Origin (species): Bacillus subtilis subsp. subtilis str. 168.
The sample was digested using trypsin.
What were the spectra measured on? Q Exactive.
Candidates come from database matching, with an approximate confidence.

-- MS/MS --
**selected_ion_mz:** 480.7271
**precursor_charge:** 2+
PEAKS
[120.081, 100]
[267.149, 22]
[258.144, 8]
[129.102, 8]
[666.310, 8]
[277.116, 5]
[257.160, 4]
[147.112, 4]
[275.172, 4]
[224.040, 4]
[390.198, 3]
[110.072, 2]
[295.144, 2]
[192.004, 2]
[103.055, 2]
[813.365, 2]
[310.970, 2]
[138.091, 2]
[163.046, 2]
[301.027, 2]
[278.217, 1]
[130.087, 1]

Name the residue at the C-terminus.
K, lysine.

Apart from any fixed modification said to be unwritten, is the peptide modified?
No, none to report.

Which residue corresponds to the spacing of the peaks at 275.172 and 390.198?
The distance between the peaks is 115.026, which fits the residue mass of aspartate (D), 115.027.

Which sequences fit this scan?
#1 FFFEDQK (99%)

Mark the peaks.
m/z 120.081: imm(F)
m/z 129.102: y1-H2O
m/z 130.087: y1-NH3
m/z 147.112: y1
m/z 257.160: y2-H2O
m/z 258.144: y2-NH3
m/z 267.149: a2
m/z 275.172: y2
m/z 277.116: int FE
m/z 295.144: b2
m/z 390.198: y3
m/z 666.310: y5

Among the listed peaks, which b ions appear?
b2.

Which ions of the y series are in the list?
y1, y2, y3 and y5.

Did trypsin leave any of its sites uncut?
No site was missed.